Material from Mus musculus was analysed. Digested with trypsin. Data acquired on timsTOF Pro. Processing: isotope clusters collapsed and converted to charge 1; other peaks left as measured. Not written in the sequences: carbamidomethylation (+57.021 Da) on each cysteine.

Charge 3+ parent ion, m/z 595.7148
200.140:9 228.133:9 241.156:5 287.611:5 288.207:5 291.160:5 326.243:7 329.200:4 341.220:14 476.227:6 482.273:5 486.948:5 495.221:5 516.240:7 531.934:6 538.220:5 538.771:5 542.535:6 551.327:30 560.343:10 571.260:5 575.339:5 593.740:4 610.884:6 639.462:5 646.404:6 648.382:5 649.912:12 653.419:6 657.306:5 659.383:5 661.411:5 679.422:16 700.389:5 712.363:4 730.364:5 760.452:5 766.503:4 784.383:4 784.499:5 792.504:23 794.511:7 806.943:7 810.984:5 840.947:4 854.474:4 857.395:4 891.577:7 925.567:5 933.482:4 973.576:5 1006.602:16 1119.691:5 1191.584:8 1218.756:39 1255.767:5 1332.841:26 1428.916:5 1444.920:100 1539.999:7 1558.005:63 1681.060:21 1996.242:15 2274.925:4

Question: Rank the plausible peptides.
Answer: NLILIVLDVLKPLGHK
Chance of being right: 0.99
Lower-ranked matches: none in contention

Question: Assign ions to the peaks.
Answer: 551.327 is y5, 679.422 is y6, 792.504 is y7, 891.577 is y8, 1006.602 is y9, 1119.691 is y10, 560.343 is y10^2, 1218.756 is y11, 1444.920 is y13, 1558.005 is y14, 228.133 is b2, 341.220 is b3, 1539.999 is y14-H2O, 200.140 is a2, 326.243 is int(LIV)

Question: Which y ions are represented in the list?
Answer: y5, y6, y7, y8, y9, y10, y11, y13 and y14.